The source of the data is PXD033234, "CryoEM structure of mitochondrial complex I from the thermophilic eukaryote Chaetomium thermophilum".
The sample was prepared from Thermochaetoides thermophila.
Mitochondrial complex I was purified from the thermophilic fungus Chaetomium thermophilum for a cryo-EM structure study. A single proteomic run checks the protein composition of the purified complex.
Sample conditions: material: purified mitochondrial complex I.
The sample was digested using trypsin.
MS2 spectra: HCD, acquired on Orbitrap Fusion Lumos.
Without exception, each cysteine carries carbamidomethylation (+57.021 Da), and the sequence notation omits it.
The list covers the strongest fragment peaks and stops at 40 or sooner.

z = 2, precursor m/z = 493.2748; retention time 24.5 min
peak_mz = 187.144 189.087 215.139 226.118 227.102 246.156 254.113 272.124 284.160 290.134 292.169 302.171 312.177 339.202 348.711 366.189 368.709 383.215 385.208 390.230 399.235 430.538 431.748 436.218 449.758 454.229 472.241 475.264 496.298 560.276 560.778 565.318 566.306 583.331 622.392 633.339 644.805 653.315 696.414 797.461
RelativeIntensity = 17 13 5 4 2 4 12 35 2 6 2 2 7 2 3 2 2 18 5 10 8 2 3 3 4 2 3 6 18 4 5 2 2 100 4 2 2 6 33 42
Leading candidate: STTISIAHR
Certainty: 99%
Modifications: none
Cleavages seen: 7 of 8
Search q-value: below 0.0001
From protein: Putative ATP-binding cassette protein (CTHT_0067790, G0SGW3)
Protein positions: 724-732
Measured neutral mass: 984.535 Da
Order not fixed by the main ion series: H8-R9
Peak assignments:
int TI-CO: 187.144
b2: 189.087
int TI: 215.139
b3-H2O: 272.124
int TIS-H2O: 284.160
b3: 290.134
y5²⁺: 292.169
int TIS: 302.171
y2: 312.177
y6²⁺: 348.711
y3-NH3: 366.189
y3: 383.215
b4-H2O: 385.208
y7-H2O²⁺: 390.230
y7²⁺: 399.235
y8²⁺: 449.758
b5-H2O: 472.241
y4: 496.298
y5-H2O: 565.318
y5-NH3: 566.306
y5: 583.331
y6: 696.414
y7: 797.461